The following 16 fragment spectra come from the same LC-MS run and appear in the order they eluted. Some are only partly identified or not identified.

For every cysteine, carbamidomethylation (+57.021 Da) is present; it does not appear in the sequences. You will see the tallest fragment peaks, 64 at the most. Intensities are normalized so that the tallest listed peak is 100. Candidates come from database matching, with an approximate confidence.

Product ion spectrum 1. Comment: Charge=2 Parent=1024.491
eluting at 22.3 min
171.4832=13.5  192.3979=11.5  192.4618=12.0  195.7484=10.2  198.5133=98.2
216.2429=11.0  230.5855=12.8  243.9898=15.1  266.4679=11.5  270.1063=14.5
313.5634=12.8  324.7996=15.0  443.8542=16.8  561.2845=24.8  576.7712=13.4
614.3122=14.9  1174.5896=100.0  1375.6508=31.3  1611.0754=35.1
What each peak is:
561.2845,y5
1174.5896,y11
1375.6508,y13
270.1063,b3-H2O
614.3122,internal PTGETK
First choice: EASASVQSNPTGETKPTTDK
Confidence: 60%

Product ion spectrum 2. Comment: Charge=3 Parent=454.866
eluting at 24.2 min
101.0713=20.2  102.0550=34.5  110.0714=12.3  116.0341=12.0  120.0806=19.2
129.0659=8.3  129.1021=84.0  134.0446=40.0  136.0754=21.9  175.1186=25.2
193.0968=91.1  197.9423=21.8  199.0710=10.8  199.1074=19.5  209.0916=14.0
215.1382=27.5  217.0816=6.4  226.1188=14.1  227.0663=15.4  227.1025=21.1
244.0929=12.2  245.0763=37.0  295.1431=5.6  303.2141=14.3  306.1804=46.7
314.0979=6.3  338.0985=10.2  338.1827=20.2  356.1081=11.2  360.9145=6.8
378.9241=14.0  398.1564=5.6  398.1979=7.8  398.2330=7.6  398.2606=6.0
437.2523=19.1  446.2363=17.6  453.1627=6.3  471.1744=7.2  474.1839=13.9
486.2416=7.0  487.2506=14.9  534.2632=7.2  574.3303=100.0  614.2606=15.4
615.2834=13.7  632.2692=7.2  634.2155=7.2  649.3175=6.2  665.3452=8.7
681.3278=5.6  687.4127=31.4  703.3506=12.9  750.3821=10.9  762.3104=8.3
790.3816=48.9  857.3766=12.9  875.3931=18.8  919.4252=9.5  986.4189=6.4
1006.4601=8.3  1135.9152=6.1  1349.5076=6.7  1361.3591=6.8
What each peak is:
134.0446,y1
474.1839,b4
634.2155,b5
762.3104,b6
875.3931,b7
615.2834,b10^2+
116.0341,y1-H2O
244.0929,y2-H2O
245.0763,y2-NH3
471.1744,y4-NH3
986.4189,y8-H2O
226.1188,b2-H2O
227.1025,b2-NH3
857.3766,b7-H2O
101.0713,Imm-Q
102.0550,Imm-E
First choice: DKDDCKLPEQD
Confidence: 99%
PTMs: only the fixed ones; Intensity explained: 24%; Taxon: Schistosoma mansoni

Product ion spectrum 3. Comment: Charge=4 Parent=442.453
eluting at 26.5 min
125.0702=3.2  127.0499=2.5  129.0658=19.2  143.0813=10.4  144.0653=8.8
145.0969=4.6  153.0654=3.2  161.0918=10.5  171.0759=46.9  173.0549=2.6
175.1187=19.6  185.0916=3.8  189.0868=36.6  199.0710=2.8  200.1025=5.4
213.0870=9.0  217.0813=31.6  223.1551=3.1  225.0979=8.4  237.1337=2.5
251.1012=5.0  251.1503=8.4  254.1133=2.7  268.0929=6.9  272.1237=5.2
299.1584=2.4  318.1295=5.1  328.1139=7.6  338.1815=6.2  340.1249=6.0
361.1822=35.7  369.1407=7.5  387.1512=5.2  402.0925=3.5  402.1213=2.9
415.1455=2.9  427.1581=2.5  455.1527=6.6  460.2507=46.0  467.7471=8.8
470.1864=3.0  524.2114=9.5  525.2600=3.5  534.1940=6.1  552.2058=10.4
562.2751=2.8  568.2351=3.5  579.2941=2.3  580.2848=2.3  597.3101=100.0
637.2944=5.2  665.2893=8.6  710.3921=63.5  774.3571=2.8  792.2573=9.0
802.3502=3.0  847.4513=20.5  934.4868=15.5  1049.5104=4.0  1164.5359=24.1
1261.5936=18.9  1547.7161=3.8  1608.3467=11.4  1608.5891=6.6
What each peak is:
175.1187,y1
361.1822,y3
460.2507,y4
597.3101,y5
299.1584,y5^2+
710.3921,y6
847.4513,y7
934.4868,y8
467.7471,y8^2+
1049.5104,y9
525.2600,y9^2+
1164.5359,y10
1261.5936,y11
217.0813,b2
318.1295,b3
579.2941,y5-H2O
580.2848,y5-NH3
199.0710,b2-H2O
387.1512,b4-H2O
189.0868,a2
185.0916,internal PD-CO
213.0870,internal PD
223.1551,internal HL-CO
225.0979,internal SH
237.1337,internal HV
251.1503,internal HL
328.1139,internal PDD
338.1815,internal SHL
340.1249,internal DSH
415.1455,internal PDDS
455.1527,internal DDSH
552.2058,internal PDDSH
665.2893,internal PDDSHL
First choice: TDTSTPDDSHLHVGER
Confidence: 99%
PTMs: none; Intensity explained: 71%; Taxon: Schistosoma mansoni

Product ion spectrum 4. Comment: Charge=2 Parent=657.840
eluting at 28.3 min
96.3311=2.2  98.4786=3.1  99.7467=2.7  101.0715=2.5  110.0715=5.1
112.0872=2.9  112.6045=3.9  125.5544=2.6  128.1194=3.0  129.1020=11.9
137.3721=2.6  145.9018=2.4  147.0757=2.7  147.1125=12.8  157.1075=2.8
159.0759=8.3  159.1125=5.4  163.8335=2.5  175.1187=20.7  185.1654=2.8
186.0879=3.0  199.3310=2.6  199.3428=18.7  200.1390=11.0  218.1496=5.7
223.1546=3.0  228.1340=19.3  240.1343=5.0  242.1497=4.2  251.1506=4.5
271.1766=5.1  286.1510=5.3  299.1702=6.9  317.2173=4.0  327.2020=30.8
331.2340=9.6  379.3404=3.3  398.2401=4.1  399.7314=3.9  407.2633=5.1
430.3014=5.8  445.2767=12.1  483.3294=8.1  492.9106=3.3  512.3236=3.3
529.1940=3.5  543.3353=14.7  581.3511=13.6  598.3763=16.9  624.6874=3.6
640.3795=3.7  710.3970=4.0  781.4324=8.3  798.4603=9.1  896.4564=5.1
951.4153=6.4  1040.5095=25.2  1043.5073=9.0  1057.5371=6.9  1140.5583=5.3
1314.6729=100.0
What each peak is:
175.1187,y1
598.3763,y5
798.4603,y7
399.7314,y7^2+
1057.5371,y10
159.0759,b2
1043.5073,b11
1140.5583,b12
157.1075,y1-H2O
581.3511,y5-NH3
710.3970,y6-NH3
781.4324,y7-NH3
896.4564,y8-NH3
1040.5095,y10-NH3
240.1343,b3-H2O
1314.6729,precursor
112.0872,Imm-R-NH3
First choice: ASVGSDAEGLRPR
Confidence: 99%
PTMs: none; Intensity explained: 47%; Taxon: Schistosoma mansoni

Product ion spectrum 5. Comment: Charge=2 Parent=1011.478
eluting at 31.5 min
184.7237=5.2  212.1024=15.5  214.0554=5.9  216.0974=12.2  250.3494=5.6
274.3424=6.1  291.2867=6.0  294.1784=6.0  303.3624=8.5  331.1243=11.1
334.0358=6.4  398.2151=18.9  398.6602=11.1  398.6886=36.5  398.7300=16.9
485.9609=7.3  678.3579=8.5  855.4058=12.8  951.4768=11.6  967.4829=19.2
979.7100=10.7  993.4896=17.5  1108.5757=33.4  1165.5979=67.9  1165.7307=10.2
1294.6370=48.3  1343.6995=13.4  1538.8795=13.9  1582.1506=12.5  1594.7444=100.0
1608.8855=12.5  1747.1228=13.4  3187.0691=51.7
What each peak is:
398.2151,y3
1108.5757,y10
1165.5979,y11
1294.6370,y12
216.0974,b2
331.1243,b3
212.1024,internal GPG
First choice: SQDSPNVEGPGTVENIHNK
Confidence: 90%
PTMs: none; Intensity explained: 33%; Taxon: Schistosoma mansoni

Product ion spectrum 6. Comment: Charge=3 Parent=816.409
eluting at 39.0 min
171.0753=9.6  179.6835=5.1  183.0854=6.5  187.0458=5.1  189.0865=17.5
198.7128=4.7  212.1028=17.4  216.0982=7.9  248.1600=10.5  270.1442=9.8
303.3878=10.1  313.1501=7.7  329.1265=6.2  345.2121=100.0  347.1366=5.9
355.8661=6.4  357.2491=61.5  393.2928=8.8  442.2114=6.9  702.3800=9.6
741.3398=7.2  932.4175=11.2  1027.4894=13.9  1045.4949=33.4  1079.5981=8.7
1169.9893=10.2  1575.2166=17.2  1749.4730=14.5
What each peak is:
248.1600,y2
345.2121,y3
189.0865,b2
932.4175,b9
1045.4949,b10
171.0753,b2-H2O
270.1442,b3-H2O
1027.4894,b10-H2O
212.1028,internal PN
216.0982,internal NT
313.1501,internal PNT
First choice: STVSSTMHTLPNTSQSTQTIPTK
Confidence: 60%

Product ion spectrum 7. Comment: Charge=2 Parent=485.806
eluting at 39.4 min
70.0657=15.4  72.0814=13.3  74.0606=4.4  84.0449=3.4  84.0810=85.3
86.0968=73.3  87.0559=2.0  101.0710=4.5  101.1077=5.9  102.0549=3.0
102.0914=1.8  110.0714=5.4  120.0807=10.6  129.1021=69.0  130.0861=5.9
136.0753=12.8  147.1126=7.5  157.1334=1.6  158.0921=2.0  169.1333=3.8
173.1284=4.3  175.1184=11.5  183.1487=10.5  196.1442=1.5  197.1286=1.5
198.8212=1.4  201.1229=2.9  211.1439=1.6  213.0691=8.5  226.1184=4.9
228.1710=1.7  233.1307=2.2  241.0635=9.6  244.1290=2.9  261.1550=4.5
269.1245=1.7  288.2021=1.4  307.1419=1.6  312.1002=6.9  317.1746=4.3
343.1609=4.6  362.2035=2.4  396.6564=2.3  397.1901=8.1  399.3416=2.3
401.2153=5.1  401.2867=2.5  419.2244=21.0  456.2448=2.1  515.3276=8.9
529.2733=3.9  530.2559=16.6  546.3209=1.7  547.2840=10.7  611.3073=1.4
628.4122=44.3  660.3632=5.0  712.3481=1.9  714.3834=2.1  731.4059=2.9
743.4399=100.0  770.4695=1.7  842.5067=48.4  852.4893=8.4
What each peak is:
175.1184,y1
288.2021,y2
401.2867,y3
515.3276,y4
628.4122,y5
743.4399,y6
842.5067,y7
228.1710,b2
158.0921,y1-NH3
211.1439,b2-NH3
101.1077,a1
343.1609,internal DLN
456.2448,internal DLNI
72.0814,Imm-V
84.0810,Imm-K-NH3
86.0968,Imm-L/I
87.0559,Imm-N
First choice: KVDLNIIR
Confidence: 99%
PTMs: none; Intensity explained: 56%

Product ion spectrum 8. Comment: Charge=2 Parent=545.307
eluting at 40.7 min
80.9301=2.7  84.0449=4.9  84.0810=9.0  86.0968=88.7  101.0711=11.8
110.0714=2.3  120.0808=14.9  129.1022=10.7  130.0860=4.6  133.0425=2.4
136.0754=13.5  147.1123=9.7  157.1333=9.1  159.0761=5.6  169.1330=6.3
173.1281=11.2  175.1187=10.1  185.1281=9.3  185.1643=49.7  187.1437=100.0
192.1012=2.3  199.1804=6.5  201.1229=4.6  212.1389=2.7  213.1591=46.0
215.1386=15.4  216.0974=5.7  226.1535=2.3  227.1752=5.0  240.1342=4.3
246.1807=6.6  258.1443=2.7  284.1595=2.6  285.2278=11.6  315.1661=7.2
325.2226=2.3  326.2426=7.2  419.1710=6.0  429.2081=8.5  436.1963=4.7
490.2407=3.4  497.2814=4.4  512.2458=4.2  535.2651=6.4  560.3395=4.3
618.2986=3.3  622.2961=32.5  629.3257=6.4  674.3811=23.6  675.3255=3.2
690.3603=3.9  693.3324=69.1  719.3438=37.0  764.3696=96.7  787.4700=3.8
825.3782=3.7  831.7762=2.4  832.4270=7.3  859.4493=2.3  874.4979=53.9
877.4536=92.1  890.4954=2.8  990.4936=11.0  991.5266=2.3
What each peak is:
175.1187,y1
436.1963,y3
535.2651,y4
622.2961,y5
693.3324,y6
764.3696,y7
877.4536,y8
213.1591,b2
326.2426,b3
419.1710,y3-NH3
675.3255,y6-H2O
859.4493,y8-H2O
185.1643,a2
157.1333,internal LA-CO
159.0761,internal AS
185.1281,internal LA
199.1804,internal LL-CO
227.1752,internal LL
240.1342,internal ASV-H2O
258.1443,internal ASV
86.0968,Imm-L/I
133.0425,Imm-C(cam)
First choice: VLLAASVCTR
Confidence: 99%
PTMs: only the fixed ones; Intensity explained: 55%; Taxon: Schistosoma mansoni
Another precursor seems to contribute: TLSINTNVVK/2 at m/z 544.82, with y1 147.1123, b2 215.1386, y2 246.1807, y5 560.3395, y6 674.3811, y7 787.4700, y8 874.4979

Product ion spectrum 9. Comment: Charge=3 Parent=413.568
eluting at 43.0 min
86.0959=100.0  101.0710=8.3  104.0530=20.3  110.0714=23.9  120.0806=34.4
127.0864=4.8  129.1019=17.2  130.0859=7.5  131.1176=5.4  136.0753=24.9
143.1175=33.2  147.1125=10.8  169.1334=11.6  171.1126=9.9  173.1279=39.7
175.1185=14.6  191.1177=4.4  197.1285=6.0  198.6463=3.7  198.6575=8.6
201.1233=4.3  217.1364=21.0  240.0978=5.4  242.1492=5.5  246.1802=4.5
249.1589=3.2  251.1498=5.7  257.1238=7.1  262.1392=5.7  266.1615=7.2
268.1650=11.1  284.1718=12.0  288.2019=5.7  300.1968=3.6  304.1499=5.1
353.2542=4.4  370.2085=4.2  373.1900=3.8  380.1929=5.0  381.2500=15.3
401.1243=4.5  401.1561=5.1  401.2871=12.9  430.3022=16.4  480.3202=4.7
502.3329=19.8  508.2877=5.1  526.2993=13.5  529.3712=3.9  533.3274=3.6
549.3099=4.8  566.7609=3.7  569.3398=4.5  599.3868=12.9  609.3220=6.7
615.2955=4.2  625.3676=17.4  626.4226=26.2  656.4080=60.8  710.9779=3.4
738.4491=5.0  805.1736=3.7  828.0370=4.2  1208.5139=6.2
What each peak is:
147.1125,y1
284.1718,y2
526.2993,y4
625.3676,y5
738.4491,y6
373.1900,b3
129.1019,y1-H2O
130.0859,y1-NH3
266.1615,y2-H2O
508.2877,y4-H2O
217.1364,a2
370.2085,internal LQQ
380.1929,internal ELH
86.0959,Imm-L/I
101.0710,Imm-Q
104.0530,Imm-M
110.0714,Imm-H
First choice: MLQQIVELHK
Confidence: 99%
PTMs: none; Intensity explained: 36%

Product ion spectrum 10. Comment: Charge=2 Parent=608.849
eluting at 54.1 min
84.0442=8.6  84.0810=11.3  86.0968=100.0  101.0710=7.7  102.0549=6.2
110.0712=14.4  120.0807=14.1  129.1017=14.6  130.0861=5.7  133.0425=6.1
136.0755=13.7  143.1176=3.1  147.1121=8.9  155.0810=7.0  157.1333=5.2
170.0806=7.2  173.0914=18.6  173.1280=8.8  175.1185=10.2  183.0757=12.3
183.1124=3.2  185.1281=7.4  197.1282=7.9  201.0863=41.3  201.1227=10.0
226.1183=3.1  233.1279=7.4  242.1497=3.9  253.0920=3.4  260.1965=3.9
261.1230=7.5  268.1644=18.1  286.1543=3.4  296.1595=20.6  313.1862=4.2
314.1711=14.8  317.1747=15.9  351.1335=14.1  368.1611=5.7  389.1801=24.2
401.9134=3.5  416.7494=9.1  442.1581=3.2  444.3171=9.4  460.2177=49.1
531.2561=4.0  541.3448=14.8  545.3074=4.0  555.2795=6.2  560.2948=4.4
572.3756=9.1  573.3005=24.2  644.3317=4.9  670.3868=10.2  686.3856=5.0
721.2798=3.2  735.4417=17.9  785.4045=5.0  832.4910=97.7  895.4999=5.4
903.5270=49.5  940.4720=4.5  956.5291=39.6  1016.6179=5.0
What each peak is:
147.1121,y1
260.1965,y2
444.3171,y4
572.3756,y5
735.4417,y6
832.4910,y7
416.7494,y7^2+
903.5270,y8
1016.6179,y9
201.0863,b2
314.1711,b3
129.1017,y1-H2O
130.0861,y1-NH3
183.0757,b2-H2O
296.1595,b3-H2O
940.4720,b9-NH3
102.0549,a1
173.0914,a2
157.1333,internal AI-CO
185.1281,internal AI
233.1279,internal PY-CO
261.1230,internal PY
313.1862,internal QAI
389.1801,internal PYQ
460.2177,internal APYQ
573.3005,internal PYQAI
686.3856,internal PYQAIL
84.0442,Imm-E-H2O
84.0810,Imm-K-NH3
86.0968,Imm-L/I
101.0710,Imm-Q
136.0755,Imm-Y
First choice: EAIAPYQAILK
Confidence: 99%
PTMs: none; Intensity explained: 70%; Taxon: Schistosoma mansoni

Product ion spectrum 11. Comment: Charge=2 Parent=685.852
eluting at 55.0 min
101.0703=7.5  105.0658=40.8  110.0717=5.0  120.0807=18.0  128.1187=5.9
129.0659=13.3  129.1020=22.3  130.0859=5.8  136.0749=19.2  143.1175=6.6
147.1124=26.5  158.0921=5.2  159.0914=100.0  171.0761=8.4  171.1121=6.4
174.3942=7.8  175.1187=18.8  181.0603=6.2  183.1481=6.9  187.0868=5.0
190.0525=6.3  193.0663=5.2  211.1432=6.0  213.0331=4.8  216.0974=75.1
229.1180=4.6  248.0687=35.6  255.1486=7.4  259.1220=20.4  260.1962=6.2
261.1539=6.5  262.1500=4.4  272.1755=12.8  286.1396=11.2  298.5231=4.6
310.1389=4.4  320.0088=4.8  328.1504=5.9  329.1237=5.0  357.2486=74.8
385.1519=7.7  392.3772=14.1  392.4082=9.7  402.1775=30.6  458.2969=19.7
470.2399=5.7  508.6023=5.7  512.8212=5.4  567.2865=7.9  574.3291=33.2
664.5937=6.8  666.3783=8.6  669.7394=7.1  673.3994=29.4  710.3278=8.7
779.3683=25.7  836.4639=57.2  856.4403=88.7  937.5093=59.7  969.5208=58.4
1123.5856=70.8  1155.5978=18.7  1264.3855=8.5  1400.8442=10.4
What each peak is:
147.1124,y1
260.1962,y2
357.2486,y3
458.2969,y4
856.4403,y8
969.5208,y9
1155.5978,y10
216.0974,b2
402.1775,b3
129.1020,y1-H2O
130.0859,y1-NH3
666.3783,y6-H2O
385.1519,b3-NH3
143.1175,internal LG-CO
171.1121,internal LG
183.1481,internal PL-CO
211.1432,internal PL
286.1396,internal LGD
310.1389,internal PET-H2O
328.1504,internal PET
159.0914,Imm-W
First choice: TNWLGDPETPLK
Confidence: 99%
PTMs: none; Intensity explained: 48%; Taxon: Schistosoma mansoni
Another precursor seems to contribute: SCWTYVSQLAR/2 at m/z 685.83, with y1 175.1187, b2 248.0687, y5 574.3291, y6 673.3994, y7 836.4639, y8 937.5093, y9 1123.5856

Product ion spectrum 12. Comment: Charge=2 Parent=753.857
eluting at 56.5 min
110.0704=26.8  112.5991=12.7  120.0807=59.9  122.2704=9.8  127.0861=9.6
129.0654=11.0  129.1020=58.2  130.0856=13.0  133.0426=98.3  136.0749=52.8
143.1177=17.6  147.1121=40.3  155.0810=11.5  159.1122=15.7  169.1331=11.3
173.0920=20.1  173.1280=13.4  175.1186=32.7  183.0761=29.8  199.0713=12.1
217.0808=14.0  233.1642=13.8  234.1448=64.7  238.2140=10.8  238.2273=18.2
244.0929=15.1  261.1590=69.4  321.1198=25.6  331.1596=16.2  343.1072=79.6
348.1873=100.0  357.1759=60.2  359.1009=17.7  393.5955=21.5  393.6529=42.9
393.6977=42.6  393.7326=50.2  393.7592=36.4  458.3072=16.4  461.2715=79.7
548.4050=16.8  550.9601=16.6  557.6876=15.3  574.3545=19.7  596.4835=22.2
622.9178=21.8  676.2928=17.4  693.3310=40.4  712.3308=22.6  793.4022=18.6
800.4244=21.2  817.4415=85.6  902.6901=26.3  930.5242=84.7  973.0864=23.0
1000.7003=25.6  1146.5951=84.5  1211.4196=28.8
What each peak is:
147.1121,y1
234.1448,y2
348.1873,y3
461.2715,y4
574.3545,y5
817.4415,y7
930.5242,y8
1146.5951,y10
129.1020,y1-H2O
130.0856,y1-NH3
331.1596,y3-NH3
183.0761,b2-H2O
343.1072,b3-H2O
173.0920,a2
357.1759,internal LEN
133.0426,Imm-C(cam)
First choice: EACSELENLINSK
Confidence: 99%
PTMs: only the fixed ones; Intensity explained: 48%; Taxon: Schistosoma mansoni

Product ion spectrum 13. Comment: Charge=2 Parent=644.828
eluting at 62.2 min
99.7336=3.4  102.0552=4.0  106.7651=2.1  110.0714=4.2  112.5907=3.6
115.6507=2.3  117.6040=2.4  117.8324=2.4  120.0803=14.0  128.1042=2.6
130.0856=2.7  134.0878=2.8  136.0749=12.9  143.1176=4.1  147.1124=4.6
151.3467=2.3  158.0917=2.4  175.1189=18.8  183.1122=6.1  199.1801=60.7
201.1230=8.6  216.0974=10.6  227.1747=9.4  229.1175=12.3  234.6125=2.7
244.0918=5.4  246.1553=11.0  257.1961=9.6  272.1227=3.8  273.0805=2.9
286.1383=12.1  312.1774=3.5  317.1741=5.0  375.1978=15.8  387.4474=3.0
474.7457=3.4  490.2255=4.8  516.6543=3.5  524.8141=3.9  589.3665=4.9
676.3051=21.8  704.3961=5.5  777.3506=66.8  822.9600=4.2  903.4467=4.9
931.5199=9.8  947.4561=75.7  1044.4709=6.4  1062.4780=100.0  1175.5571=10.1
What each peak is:
175.1189,y1
246.1553,y2
375.1978,y3
490.2255,y4
676.3051,y5
777.3506,y6
947.4561,y8
1062.4780,y9
1175.5571,y10
227.1747,b2
158.0917,y1-NH3
1044.4709,y9-H2O
199.1801,a2
201.1230,internal LD-CO
229.1175,internal LD
286.1383,internal LDG
102.0552,Imm-E
First choice: LLDGLTWDEAR
Confidence: 99%
PTMs: none; Intensity explained: 73%

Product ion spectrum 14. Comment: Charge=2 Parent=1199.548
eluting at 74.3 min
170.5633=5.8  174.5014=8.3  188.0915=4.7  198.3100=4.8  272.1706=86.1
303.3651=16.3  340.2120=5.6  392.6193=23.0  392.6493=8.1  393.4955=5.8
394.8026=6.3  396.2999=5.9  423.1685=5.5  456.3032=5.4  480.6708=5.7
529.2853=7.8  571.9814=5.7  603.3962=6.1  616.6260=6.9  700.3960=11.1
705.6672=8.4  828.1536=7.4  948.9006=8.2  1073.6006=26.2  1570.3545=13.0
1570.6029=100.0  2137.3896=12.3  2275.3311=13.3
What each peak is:
272.1706,y2
700.3960,y6
1073.6006,y9
First choice: SFNMSIDDNDGEPYLILSDPR
Confidence: 60%

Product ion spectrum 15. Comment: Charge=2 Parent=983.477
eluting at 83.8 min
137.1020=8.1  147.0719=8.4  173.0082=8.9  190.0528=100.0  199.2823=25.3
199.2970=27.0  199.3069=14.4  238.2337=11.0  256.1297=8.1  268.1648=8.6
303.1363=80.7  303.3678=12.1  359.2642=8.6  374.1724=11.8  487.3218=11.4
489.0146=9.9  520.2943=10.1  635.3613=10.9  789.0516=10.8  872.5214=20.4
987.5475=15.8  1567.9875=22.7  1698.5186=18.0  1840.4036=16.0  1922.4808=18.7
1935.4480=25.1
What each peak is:
359.2642,y3
487.3218,y4
872.5214,y8
987.5475,y9
190.0528,b1
303.1363,b2
374.1724,b3
First choice: [Acetyl]-M[Oxidation]LATEM[Oxidation]DLDSAVQQVLK
Confidence: 90%
PTMs: acetylation on the N-terminus, oxidation on M1 and oxidation on M6; Intensity explained: 48%; Taxon: Schistosoma mansoni

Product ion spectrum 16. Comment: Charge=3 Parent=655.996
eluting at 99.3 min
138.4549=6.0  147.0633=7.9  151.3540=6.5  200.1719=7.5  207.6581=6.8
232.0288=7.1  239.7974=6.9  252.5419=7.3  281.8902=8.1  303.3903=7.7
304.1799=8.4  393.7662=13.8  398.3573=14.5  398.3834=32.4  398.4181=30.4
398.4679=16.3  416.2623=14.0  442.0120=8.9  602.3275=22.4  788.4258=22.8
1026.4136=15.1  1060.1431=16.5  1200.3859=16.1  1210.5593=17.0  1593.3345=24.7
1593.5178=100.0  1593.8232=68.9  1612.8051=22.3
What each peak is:
416.2623,y3
602.3275,y5
788.4258,y7
First choice: MFAEMAVDAVLSVADLQR
Confidence: 60%

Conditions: Sample: Schistosoma mansoni. Reanalysis of shotgun proteomics data from dissected esophageal fragments of adult Schistosoma mansoni worms, aimed at characterising esophageal gland proteins (such as MEG proteins) as potential vaccine antigens. The original design compared esophageal fragments with the posterior male body as a reference proteome. The protease used was trypsin. Instrument | Q Exactive HF.